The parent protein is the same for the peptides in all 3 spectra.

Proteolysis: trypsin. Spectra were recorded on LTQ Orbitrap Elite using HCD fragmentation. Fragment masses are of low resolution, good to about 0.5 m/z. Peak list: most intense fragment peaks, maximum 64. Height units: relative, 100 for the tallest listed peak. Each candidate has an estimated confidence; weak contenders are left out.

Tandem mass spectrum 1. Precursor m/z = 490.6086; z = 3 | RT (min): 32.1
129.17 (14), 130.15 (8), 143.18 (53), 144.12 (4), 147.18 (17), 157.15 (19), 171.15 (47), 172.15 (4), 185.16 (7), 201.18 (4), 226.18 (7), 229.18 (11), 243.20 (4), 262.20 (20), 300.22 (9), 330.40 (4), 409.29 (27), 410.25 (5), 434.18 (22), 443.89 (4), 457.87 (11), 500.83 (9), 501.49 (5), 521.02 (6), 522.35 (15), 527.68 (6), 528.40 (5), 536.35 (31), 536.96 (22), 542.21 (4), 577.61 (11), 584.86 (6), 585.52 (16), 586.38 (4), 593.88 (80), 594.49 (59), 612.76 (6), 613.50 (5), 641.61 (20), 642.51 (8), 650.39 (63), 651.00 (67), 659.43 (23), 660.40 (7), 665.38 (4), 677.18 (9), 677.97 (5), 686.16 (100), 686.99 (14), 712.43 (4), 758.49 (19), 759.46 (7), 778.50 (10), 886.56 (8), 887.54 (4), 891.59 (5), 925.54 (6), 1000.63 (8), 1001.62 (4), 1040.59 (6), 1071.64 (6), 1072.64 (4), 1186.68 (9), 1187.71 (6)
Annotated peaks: 686.16 y12 2+; 593.88 y10 2+; 650.39 y11 2+; 143.18 a2; 171.15 b2; 536.35 y9 2+; 409.29 y3; 659.43 y5; 434.18 y11 3+; 262.20 y2; 641.61 y11-H2O 2+; 758.49 y6; 147.18 y1; 522.35 y4; 129.17 y1-H2O; 457.87 y12 3+; 1186.68 y10; 500.83 y8 2+; 886.56 y7; 1000.63 y8; 759.46 y6 isotope; 660.40 y5 isotope; 1187.71 y10 isotope; 1071.64 y9; 584.86 y10-H2O 2+; 410.25 y3 isotope; 887.54 y7 isotope; 330.40 y5 2+; 1001.62 y8 isotope; 712.43 b7; 443.89 y7 2+; 1072.64 y9 isotope
Candidate peptides:
1. VAIDANKVHIFDK, 99%

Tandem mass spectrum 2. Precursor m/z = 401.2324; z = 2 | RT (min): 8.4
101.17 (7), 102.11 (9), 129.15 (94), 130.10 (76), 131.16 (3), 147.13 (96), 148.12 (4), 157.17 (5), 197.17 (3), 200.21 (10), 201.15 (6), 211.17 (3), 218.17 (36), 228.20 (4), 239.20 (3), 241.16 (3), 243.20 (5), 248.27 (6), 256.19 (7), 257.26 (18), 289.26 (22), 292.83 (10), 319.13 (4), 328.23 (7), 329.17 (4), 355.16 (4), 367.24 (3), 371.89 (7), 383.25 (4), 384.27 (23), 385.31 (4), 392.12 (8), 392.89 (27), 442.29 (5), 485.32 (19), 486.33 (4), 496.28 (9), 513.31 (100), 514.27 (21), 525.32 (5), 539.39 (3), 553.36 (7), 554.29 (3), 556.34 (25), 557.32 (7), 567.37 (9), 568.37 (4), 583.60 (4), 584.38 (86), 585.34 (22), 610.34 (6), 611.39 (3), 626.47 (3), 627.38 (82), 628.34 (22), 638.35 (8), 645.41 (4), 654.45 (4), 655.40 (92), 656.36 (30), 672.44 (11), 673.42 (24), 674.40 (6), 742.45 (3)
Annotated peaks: 513.31 b4; 147.13 y1; 129.15 a1; 655.40 b6; 584.38 b5; 218.17 y2; 656.36 b6 isotope; 556.34 a5; 384.27 b3; 585.34 b5 isotope; 289.26 y3; 514.27 b4 isotope; 485.32 a4; 257.26 b4 2+; 200.21 y2-H2O; 292.83 b5 2+; 567.37 b5-NH3; 496.28 b4-NH3; 638.35 b6-NH3; 256.19 b2; 385.31 b3 isotope; 645.41 y6; 228.20 a2; 568.37 b5-NH3 isotope; 239.20 b2-NH3; 367.24 b3-NH3
Candidate peptides:
1. RVQEAAK, 99%

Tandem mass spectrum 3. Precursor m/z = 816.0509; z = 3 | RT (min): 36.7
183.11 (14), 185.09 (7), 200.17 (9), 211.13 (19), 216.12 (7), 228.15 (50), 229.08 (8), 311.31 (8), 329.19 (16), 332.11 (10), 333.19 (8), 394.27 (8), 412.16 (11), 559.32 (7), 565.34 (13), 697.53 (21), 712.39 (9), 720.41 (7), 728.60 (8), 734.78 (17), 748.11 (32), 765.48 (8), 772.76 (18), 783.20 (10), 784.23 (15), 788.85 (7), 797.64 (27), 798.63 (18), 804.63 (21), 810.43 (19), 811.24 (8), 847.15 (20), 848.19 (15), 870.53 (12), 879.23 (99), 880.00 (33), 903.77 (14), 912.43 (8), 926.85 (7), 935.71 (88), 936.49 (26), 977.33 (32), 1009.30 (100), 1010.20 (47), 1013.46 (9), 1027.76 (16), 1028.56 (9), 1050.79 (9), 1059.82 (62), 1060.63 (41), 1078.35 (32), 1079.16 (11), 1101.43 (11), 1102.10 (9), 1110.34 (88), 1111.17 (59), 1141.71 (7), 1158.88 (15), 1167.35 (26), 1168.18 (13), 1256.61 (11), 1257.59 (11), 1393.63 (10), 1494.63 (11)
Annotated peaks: 1009.30 y17 2+; 879.23 y15 2+; 1110.34 y19 2+; 935.71 y16 2+; 1059.82 y18 2+; 228.15 b2; 748.11 y13 2+; 797.64 y14 2+; 1167.35 y20 2+; 697.53 y12 2+; 211.13 b2-NH3; 810.43 p-H2O 3+; 329.19 b3; 565.34 y5; 1256.61 y11; 412.16 b4-H2O; 1494.63 y13; 1257.59 y11 isotope; 783.20 y7; 1393.63 y12; 712.39 y6; 1013.46 y9; 200.17 a2; 311.31 b3-H2O; 912.43 y8; 559.32 b5-H2O; 1141.71 y10
Candidate peptides:
1. LNTTFIYVTHDQTEAM[Oxidation]TMGTR, 95%

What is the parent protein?
ABC transporter related (Ccel_2909, B8I8A3, Ruminiclostridium cellulolyticum).

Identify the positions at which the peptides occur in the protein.
RVQEAAK (114-120), LNTTFIYVTHDQTEAMTMGTR (184-204), VAIDANKVHIFDK (352-364).

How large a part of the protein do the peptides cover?
41 of 372 residues; coverage 11%.